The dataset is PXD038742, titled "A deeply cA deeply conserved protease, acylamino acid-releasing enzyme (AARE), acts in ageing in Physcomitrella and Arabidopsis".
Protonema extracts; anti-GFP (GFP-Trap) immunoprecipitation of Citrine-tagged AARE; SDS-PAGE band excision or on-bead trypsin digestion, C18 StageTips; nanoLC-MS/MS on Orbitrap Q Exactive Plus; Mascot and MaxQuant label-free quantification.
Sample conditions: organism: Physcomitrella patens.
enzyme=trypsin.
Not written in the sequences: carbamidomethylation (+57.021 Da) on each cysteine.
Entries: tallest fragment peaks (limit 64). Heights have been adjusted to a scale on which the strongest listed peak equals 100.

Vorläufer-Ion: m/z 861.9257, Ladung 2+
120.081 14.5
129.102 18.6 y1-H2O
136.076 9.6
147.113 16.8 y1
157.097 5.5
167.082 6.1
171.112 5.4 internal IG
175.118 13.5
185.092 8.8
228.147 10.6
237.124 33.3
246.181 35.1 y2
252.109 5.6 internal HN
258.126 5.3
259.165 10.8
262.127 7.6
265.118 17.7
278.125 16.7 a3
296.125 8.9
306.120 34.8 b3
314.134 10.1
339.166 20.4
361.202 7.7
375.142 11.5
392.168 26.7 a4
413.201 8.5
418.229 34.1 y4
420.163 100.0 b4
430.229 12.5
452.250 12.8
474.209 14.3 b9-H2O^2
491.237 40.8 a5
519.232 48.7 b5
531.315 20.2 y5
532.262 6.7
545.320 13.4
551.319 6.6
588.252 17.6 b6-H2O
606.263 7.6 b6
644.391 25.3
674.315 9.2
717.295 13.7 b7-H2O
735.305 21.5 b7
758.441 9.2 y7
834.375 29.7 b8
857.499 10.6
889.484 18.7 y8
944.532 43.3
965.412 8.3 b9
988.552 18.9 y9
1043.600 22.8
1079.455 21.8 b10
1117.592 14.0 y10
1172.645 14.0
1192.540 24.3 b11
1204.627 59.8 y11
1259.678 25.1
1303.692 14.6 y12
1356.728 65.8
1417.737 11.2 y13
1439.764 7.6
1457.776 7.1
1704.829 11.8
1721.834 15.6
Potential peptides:
  (-17.03)-QGHNVSEVMNLIGDVK	99%
Mods: cyclisation to pyroglutamate on the N-terminus
Formula: C73H119N21O25S
Error: -2.2 ppm
Explained intensity: 58%
Bonds covered: 12 of 15
Precursor neutral mass: 1721.837 Da
Likely interfering peptide: TYTPSEVSNVVALWR [z=2] - 175.118 y1 | 265.118 b2 | 545.320 y4 | 644.391 y5 | 857.499 y7 | 944.532 y8 | 1043.600 y9 | 1172.645 y10 | 1259.678 y11 | 1356.728 y12 | 1457.776 y13